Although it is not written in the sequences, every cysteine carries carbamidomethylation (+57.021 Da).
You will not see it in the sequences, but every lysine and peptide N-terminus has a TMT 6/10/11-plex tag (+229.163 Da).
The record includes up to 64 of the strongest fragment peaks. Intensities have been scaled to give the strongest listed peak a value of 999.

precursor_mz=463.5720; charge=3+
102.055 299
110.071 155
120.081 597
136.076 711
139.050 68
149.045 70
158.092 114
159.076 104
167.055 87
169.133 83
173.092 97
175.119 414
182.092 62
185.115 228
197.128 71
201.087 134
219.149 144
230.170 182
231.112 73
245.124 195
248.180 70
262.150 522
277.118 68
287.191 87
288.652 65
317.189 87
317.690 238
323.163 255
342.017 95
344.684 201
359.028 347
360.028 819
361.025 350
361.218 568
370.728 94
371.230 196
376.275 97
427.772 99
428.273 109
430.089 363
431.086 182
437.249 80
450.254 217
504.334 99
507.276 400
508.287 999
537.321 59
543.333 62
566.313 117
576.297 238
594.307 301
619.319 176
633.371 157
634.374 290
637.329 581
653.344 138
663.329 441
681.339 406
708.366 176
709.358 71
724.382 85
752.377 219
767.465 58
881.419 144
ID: GYGSSAEFVSR
Posterior probability: 99%
Could also be: none in contention
Modifications: only the fixed ones
Elemental formula: C58[13C]4H94N15[15N]O20
Monoisotopic mass: 1387.6935 Da
Precursor error: +0.5 ppm
Bond coverage: 10 of 10
From protein: Aminotransferase (DQK91_06245, A0A6P1ZI72)
What each peak is:
mz,ion
102.06,imm. E
120.08,imm. F
136.08,imm. Y
158.09,y1-NH3
159.08,internal SA
173.09,internal AE-CO
175.12,y1
201.09,internal AE
230.17,whole tag
245.12,y2-NH3
262.15,y2
277.12,internal EF
287.19,b1
361.22,y3
450.25,b2
507.28,b3
508.29,y4
566.31,a4
576.30,b4-H2O
594.31,b4
619.32,y5-H2O
637.33,y5
653.34,a5
663.33,b5-H2O
681.34,b5
708.37,y6
724.38,a6
752.38,b6
881.42,b7

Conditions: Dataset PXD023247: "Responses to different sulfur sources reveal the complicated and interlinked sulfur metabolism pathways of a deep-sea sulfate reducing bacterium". The sample was obtained from Oceanidesulfovibrio marinus. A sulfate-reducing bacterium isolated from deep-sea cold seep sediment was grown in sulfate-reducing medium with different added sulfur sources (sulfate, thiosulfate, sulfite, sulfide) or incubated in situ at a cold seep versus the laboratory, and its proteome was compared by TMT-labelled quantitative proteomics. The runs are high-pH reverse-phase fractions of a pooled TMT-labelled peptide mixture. Recorded for this sample: run type: fraction series; strain: CS1; material: cells. Protease used: trypsin. Measured on Q Exactive Plus (HCD).